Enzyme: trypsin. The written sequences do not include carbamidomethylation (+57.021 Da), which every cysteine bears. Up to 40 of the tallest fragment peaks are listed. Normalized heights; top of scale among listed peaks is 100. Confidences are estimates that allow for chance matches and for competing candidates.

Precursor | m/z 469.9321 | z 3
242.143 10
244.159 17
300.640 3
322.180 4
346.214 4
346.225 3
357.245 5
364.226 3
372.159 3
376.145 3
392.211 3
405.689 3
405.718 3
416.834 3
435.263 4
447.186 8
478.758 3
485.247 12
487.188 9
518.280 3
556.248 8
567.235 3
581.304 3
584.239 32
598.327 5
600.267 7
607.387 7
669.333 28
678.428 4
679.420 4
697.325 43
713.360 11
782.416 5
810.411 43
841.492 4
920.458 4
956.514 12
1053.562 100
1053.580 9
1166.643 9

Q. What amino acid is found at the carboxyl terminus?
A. Lysine (K)

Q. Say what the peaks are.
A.
- y3 +LPK, 357.245
- y5 +HL, 607.387
- y6 +A, 678.428
- y7 +Y, 841.492
- y8 +D, 956.514
- y8(2+), 478.758
- y9 +P, 1053.580
- y10 +I, 1166.643
- y9-H2O(2+), 518.280
- b4-NH3, 435.263
- b6-NH3, 713.360
- b8-H2O, 920.458

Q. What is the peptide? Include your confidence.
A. IQIPDYAHLLPK
Confidence: very strong, 99%
Other contenders: -

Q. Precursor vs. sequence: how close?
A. The error is -12.6 ppm, given a calculated m/z of 469.9380.